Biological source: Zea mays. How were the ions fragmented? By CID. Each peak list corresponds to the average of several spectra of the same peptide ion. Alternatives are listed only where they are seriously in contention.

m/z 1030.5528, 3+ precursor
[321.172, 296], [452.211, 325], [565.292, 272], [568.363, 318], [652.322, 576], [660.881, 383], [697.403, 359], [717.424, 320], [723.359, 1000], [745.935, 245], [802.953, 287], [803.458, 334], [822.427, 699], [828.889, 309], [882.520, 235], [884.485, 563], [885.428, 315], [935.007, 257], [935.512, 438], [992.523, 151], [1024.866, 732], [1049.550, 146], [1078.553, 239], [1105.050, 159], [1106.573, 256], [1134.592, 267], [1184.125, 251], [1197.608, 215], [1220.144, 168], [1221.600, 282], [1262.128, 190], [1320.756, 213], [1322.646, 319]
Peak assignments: y3 321.172 | y4 452.211 | y5 565.292 | y6 652.322 | y7 723.359 | y8 822.427 | y9 935.512 | y10 1049.550 | y11 1106.573 | y12 1221.600 | y13 1322.646 | y16^2 828.889 | y17^2 885.428 | b5 568.363 | b6 697.403 | b8 882.520 | b12 1320.756 | b12^2 660.881 | b13^2 717.424 | b14^2 745.935 | b15^2 802.953 | b16^2 884.485 | b17^2 935.007 | b18^2 992.523 | b21^2 1134.592 | b22^2 1184.125 | p-NH3^3 1024.866 | b15^2 iso1 803.458
Assignment: ILDILEGKPDLIIGNYTDGNLVASLMSSK [0.99]
PTMs: none
Molecular formula: C137H229N33O45S
Monoisotopic mass: 3088.6366 Da
Intensity explained: 91%
Backbone bonds with an ion: 18 of 28
Residues the ladder does not order: I1-L5, G7-K8, P9-I12, S27-K29